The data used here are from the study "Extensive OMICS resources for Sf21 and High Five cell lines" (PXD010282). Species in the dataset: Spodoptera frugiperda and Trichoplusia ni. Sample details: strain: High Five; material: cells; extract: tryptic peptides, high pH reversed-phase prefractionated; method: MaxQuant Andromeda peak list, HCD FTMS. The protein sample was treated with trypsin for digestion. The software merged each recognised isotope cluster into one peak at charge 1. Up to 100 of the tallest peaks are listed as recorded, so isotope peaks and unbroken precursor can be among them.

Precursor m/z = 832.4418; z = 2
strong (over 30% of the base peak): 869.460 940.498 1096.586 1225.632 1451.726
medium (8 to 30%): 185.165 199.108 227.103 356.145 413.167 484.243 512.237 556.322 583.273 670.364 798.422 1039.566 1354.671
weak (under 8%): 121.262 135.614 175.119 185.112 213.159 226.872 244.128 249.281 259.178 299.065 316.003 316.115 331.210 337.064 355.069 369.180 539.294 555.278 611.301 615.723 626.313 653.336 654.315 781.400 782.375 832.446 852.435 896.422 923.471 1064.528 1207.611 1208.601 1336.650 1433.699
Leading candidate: VIPEEGVAAQNPQGVR
Confidence: 0.99
Next best: none found
Mods: none
Error: +0.1 ppm
Intensity explained: 90%
Backbone bonds with an ion: 12 of 15
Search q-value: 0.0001
Organism: Trichoplusia ni
Neutral mass: 1662.869 Da
Order not fixed by the main ion series: V1-I2, P12-Q13, G14-V15
Assigned peaks: 175.119 -> y1, 185.165 -> a2, 199.108 -> int. PE-CO, 213.159 -> b2, 227.103 -> int. PE, 316.115 -> int. EEG, 331.210 -> y3, 356.145 -> int. PEE, 413.167 -> int. PEEG, 512.237 -> int. PEEGV, 539.294 -> y5-NH3, 556.322 -> y5, 583.273 -> int. PEEGVA, 653.336 -> y6-NH3, 670.364 -> y6, 781.400 -> y7-NH3, 798.422 -> y7, 832.446 -> precursor 2+, 852.435 -> y8-NH3, 869.460 -> y8, 923.471 -> y9-NH3, 940.498 -> y9, 1039.566 -> y10, 1096.586 -> y11, 1207.611 -> y12-H2O, 1208.601 -> y12-NH3, 1225.632 -> y12, 1336.650 -> y13-H2O, 1354.671 -> y13, 1451.726 -> y14